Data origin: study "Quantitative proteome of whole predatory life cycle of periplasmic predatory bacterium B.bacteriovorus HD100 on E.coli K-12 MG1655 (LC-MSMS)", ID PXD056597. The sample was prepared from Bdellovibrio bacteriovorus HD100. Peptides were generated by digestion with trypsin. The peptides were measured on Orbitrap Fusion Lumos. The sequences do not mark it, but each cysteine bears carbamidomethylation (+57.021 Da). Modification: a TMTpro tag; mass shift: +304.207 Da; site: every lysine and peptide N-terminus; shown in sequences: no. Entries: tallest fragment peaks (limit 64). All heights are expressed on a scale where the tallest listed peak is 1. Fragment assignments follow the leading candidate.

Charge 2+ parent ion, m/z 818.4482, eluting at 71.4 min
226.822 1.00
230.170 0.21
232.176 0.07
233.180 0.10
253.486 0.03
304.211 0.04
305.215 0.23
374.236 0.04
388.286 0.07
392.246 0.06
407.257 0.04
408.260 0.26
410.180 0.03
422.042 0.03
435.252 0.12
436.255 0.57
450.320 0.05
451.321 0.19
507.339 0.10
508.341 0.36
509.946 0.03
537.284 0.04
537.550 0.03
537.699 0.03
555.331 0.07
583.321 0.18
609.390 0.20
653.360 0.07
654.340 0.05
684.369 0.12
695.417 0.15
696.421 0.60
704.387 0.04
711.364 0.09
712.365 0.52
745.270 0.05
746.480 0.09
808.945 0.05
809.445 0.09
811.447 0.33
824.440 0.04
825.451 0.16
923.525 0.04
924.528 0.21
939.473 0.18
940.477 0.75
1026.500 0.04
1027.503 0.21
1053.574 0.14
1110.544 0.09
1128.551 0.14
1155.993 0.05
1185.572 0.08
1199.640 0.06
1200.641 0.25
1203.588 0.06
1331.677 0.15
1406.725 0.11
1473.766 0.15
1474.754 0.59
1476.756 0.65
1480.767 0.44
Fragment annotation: [(451.321, "y1+ +K"), (508.341, "y2+ +G"), (609.390, "y3+ +T"), (696.421, "y4+ +S"), (811.447, "y5+ +D"), (924.528, "y6+ +L"), (1053.574, "y7+ +E"), (1200.641, "y8+ +F"), (436.255, "b1+ +M"), (583.321, "b2+ +F"), (712.365, "b3+ +E"), (825.451, "b4+ +L"), (940.477, "b5+ +D"), (1027.503, "b6+ +S"), (1128.551, "b7+ +T"), (1185.572, "b8+ +G"), (1110.544, "b7-H2O+"), (408.260, "a1+"), (555.331, "a2+"), (684.369, "a3+"), (809.445, "p-H2O++"), (305.215, "whole tag")]
Best match: MFELDSTGK - high, 95%
Modifications: only the fixed ones
Precursor mass error: -1.0 ppm
Matched intensity: 52%
Bonds covered: 8 of 8
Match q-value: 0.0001
From protein: Putative flp pilus assembly protein CpaB (CpaB, Q6MRH1)
Protein positions: 184-192
Protein's organism: Bdellovibrio bacteriovorus